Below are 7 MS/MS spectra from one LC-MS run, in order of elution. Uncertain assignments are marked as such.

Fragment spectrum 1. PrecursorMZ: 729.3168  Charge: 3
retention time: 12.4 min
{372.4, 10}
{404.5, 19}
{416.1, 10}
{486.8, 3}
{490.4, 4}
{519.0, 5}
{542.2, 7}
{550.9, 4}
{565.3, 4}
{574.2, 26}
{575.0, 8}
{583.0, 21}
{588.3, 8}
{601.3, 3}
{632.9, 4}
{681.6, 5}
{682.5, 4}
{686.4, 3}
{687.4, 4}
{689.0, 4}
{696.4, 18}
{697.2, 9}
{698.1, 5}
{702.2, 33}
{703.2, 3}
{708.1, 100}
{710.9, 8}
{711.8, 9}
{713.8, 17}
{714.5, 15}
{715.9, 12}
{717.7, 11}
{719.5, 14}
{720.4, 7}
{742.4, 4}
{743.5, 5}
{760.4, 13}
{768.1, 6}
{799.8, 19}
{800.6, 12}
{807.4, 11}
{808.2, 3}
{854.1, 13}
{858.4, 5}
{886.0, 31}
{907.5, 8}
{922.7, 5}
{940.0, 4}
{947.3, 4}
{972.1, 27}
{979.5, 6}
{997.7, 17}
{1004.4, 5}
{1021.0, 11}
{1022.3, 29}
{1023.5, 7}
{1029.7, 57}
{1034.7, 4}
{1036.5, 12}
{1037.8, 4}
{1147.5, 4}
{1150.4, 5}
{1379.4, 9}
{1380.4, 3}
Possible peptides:
1. KDGN[+0.9840]GDGDFDQGGDGSQM[+15.9949]IKK, probability 0.95
Calculated mass: 2184.9230 Da
Peak identities:
- y7, 807.4
- y7^2, 404.5
- y9 +GD, 979.5
- y9^2, 490.4
- y10 +G, 1036.5
- y11^2 +Q, 583.0
- y13^2 +FD, 713.8
- y15^2 +GD, 799.8
- y17^2 +GD, 886.0
- y19^2 +GN[+0.9840], 972.1
- y20^2 +D, 1029.7
- b4, 416.1
- b6 +GD, 588.3
- b8 +GD, 760.4
- b10 +FD, 1022.3
- b11 +Q, 1150.4
- b13^2 +GG, 632.9
- b14 +D, 1379.4
- b10-H2O, 1004.4
- y11-NH3^2 or y11-H2O^2, 574.2
- y7+i, 808.2
- b14+i, 1380.4

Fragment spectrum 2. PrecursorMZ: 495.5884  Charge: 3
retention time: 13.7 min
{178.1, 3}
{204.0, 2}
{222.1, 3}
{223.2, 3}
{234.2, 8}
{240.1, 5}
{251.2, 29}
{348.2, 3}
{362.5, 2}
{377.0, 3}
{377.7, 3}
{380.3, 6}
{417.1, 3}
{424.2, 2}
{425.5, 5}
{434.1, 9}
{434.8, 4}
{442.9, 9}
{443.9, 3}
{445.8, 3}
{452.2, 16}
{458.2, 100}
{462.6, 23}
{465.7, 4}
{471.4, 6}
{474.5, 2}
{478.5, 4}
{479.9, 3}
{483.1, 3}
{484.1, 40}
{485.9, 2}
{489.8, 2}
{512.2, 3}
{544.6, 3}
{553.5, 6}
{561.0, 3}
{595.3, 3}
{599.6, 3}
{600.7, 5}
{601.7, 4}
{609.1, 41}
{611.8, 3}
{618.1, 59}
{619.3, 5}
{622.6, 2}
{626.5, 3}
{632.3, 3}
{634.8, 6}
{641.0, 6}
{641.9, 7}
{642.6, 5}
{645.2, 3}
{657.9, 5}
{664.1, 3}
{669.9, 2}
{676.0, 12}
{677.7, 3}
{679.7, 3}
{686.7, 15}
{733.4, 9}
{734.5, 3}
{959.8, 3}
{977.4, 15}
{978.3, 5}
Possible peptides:
1. LHEKPFDGVNGSGK, probability 0.99
Calculated mass: 1483.7419 Da
Peak identities:
- y4, 348.2
- y8, 733.4
- y10 +PF, 977.4
- y11^2 +K, 553.5
- y12^2 +E, 618.1
- y13^2 +H, 686.7
- y13^3, 458.2
- b2 +LH, 251.2
- b3 +E, 380.3
- b7^2, 434.1
- b13^2, 669.9
- y12-H2O^2, 609.1
- b8^2 or y5, 462.6
- y10+i, 978.3

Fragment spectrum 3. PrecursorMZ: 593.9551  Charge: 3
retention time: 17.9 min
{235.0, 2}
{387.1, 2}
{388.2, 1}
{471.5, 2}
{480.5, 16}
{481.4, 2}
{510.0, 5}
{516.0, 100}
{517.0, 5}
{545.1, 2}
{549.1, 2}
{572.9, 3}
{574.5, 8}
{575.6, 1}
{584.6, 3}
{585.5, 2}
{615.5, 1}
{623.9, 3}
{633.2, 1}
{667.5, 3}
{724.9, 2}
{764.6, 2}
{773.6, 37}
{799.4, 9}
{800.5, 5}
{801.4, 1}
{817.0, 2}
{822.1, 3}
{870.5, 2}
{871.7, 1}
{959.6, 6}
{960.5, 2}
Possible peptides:
1. FSPDSVN[+0.9840]GSENTAGLKR, probability 0.75
2. other, probability 0.25
Peak identities:
- y11^2, 574.5
- y12^2 +V, 623.9
- y13^2 +S, 667.5
- y14^2 +D, 724.9
- y15^2 +P, 773.6
- y15^3, 516.0

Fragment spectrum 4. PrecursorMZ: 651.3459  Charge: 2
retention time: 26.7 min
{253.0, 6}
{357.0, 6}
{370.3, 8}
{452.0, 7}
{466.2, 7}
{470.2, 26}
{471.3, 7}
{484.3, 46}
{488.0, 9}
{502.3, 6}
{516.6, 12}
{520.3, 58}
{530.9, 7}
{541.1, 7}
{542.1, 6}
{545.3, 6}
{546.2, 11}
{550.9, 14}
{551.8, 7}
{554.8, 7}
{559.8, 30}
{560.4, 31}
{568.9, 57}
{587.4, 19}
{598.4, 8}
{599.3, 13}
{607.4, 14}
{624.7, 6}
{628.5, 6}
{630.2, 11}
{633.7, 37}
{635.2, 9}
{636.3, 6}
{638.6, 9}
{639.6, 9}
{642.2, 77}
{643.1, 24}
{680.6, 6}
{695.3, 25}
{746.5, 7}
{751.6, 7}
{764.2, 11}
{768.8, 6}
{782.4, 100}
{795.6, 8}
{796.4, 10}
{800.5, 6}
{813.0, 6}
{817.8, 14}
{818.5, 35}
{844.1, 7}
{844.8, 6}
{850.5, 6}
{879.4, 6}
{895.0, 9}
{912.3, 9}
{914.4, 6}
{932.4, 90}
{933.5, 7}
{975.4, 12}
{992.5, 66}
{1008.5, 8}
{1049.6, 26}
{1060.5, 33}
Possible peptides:
1. AGIKNPNSPIGSF, probability 0.99
Calculated mass: 1300.6776 Da
Peak identities:
- y5, 520.3
- y6 +S, 607.4
- y8 +PN, 818.5
- y9 +N, 932.4
- y10 +K, 1060.5
- y10^2, 530.9
- y11^2 +I, 587.4
- b4, 370.3
- b5 +N, 484.3
- b7 +PN, 695.3
- b8 +S, 782.4
- b9 +P, 879.4
- b10 +I, 992.5
- b11 +G, 1049.6
- b12^2 +S, 568.9
- y5-H2O, 502.3
- y8-H2O, 800.5
- y9-H2O, 914.4
- precursor-H2O^2, 642.2
- y9+i, 933.5

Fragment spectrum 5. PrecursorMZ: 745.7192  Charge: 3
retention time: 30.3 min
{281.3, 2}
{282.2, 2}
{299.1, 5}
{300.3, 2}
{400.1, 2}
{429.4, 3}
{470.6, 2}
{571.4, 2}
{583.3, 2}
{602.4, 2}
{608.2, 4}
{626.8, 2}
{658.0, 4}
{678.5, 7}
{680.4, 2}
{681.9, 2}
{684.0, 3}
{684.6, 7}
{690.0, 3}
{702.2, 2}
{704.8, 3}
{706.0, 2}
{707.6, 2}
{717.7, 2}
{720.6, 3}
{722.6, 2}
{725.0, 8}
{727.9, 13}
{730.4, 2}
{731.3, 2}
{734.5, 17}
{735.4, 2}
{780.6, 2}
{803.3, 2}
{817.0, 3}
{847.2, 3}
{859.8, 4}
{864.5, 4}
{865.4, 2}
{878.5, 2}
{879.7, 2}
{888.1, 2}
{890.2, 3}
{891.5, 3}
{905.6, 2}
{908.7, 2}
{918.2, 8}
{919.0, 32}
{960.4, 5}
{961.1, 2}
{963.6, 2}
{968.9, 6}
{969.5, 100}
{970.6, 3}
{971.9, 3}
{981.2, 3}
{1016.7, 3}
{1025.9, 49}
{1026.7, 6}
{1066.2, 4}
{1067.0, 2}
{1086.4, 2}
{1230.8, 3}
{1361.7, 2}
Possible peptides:
1. NALTGSSQYVGNWPGVTVEKK, probability 0.90
Calculated mass: 2234.1331 Da
Peak identities:
- y16^2, 890.2
- y18^2 +TG, 969.5
- y19^2 +L, 1025.9
- b3 +NAL, 299.1
- b4 +T, 400.1
- b13^2, 690.0
- b19^2, 981.2
- b3-NH3, 282.2

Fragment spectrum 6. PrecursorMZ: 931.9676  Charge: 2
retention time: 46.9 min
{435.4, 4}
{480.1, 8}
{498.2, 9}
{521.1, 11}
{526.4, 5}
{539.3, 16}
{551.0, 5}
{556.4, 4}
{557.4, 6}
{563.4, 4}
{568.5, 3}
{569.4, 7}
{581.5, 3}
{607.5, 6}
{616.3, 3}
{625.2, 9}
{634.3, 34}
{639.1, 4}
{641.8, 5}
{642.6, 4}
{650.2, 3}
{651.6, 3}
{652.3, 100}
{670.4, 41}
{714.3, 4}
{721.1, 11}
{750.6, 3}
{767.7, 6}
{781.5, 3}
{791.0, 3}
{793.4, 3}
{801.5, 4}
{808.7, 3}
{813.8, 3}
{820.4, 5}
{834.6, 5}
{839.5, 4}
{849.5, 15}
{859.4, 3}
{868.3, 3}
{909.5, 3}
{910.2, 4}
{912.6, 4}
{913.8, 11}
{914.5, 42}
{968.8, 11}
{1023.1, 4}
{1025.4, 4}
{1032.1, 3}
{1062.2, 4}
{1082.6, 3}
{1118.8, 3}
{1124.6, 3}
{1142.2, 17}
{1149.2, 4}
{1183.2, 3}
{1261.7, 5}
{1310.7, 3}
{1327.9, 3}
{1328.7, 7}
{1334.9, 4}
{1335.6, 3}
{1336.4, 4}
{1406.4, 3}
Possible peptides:
1. GITNAADASEVIGEGLQAF, probability 0.75
2. other, probability 0.25
Peak identities:
- y7, 721.1
- y13, 1335.6
- b8, 714.3
- b12, 1142.2
- b14 +GE, 1328.7
- b7-H2O, 625.2
- b12-H2O, 1124.6
- b14-H2O, 1310.7

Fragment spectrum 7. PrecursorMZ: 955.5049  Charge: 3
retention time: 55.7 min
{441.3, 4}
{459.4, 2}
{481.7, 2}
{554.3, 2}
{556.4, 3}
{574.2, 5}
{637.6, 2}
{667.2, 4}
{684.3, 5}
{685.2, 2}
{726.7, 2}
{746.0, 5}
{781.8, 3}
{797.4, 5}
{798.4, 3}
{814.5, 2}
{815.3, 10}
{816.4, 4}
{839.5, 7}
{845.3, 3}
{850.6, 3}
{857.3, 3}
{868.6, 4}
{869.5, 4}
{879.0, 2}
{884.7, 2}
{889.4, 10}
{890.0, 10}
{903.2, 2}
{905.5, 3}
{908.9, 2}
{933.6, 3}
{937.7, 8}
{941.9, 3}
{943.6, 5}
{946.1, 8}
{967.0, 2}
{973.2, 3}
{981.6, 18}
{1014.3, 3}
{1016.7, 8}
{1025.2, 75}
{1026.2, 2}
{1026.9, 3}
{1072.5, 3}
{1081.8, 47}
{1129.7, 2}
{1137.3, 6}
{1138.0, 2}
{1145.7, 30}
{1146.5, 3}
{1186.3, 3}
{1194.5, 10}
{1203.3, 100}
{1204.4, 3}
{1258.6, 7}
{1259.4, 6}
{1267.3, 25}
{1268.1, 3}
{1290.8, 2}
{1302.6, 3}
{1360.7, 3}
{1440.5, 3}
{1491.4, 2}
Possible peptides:
1. SGDAQDQLSAISEALSLVVENNKIYAK via the M+1 peak, probability 0.90
Calculated mass: 2862.4611 Da
Peak identities:
- y7, 850.6
- y11, 1290.8
- y13^2 +LS, 746.0
- y16^2 +SEA, 889.4
- y17^2 +I, 946.1
- y18^2 +A, 981.6
- y19^2 +S, 1025.2
- y20^2 +L, 1081.8
- y21^2 +Q, 1145.7
- y22^2 +D, 1203.3
- y23^2 +Q, 1267.3
- b5, 459.4
- b6 +D, 574.2
- b8 +QL, 815.3
- b13, 1302.6
- b8-H2O, 797.4
- y22-H2O^2 or y22-NH3^2, 1194.5
- b8+i, 816.4

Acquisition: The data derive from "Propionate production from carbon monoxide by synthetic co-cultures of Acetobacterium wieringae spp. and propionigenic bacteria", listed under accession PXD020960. Organisms in this study: Acetobacterium wieringae and Anaerotignum neopropionicum DSM 3847. The sample: strain: Acetobacterium wieringae strain JM + Anaerotignum neopropionicum DSM 3847; material: cell pellet; treatment: carbon monoxide with 20 mM acetate; medium: basal medium with 1 mM formate, 0.1 g/L yeast extract, 20 mM acetate, CO/N2/CO2 (50:30:20) headspace; time: day 4; extract: SDS lysate, in-gel trypsin digest; fraction: gel slice 1. Digest: trypsin. Mass spectrometer LTQ Orbitrap, fragmentation CID. Fragment m/z values are accurate only to about 0.5.